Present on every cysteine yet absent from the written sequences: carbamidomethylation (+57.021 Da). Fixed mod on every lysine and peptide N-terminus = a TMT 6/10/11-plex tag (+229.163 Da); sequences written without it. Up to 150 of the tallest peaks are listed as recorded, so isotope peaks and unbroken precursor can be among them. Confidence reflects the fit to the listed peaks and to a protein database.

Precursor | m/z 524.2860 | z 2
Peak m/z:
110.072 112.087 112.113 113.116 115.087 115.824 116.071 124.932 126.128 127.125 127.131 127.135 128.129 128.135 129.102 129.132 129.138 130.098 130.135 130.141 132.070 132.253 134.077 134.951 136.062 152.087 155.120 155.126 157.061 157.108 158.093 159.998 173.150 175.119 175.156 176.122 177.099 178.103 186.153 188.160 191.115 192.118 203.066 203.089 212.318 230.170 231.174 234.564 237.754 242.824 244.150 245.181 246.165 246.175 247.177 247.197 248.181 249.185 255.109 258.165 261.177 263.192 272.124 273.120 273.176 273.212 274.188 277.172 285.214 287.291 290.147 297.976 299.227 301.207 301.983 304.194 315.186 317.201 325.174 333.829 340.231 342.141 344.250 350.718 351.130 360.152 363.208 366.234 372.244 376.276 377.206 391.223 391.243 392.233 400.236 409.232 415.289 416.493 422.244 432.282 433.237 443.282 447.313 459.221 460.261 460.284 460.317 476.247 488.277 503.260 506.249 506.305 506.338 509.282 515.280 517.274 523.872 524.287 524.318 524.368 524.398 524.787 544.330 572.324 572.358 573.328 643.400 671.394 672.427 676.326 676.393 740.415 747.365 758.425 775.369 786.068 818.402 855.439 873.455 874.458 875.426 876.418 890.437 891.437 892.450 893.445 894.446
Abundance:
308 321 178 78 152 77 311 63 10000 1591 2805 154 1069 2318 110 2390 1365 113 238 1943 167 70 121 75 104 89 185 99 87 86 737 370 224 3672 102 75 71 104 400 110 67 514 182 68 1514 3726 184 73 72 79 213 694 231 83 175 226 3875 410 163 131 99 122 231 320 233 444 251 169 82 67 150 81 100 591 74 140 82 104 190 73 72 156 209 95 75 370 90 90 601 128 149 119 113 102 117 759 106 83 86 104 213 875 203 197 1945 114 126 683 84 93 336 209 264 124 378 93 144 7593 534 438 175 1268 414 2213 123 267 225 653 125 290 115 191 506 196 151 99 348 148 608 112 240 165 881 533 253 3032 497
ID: AAAEVSDR
Reliability: secure
Modified residues: only the fixed ones | Monoisotopic mass: 1046.5559 Da | Precursor mass error: +1.4 ppm | Share of listed intensity explained: 63% | Protein's organism: Synechococcus elongatus | Observed mass: 1046.557 Da | Stretches of unproven order: none
Assigned peaks: {"175.119": "y1", "290.147": "y2", "476.247": "y4", "676.326": "y6", "747.365": "y7", "301.207": "b1", "372.244": "b2", "443.282": "b3", "572.324": "b4", "671.394": "b5", "758.425": "b6", "873.455": "b7", "157.108": "y1-H2O", "158.093": "y1-NH3", "273.120": "y2-NH3", "360.152": "y3-NH3", "459.221": "y4-NH3", "740.415": "b6-H2O", "855.439": "b7-H2O", "273.212": "a1", "344.250": "a2", "415.289": "a3", "544.330": "a4", "643.400": "a5", "515.280": "precursor-H2O(2+)", "524.287": "precursor(2+)", "272.124": "int AAE", "112.087": "Imm-R-NH3", "230.170": "whole tag", "126.128": "tag reporter", "127.125": "tag reporter", "127.131": "tag reporter", "127.135": "tag reporter", "128.129": "tag reporter", "128.135": "tag reporter", "129.132": "tag reporter", "129.138": "tag reporter", "130.135": "tag reporter", "130.141": "tag reporter", "176.122": "y1 M+1", "231.174": "whole tag M+1", "573.328": "b4 M+1", "874.458": "b7 M+1"}

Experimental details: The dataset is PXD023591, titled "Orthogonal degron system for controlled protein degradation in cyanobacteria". Taxon: Synechococcus elongatus PCC 7942 = FACHB-805. Conditions of this sample: strain: PCC 7942; method: TMT labelling, nanoLC-MS/MS Q Exactive HF-X, HCD DDA; mixed conditions: uninduced, 2 h induced, 4 h induced degron system (3 replicates each). Proteins were digested with trypsin.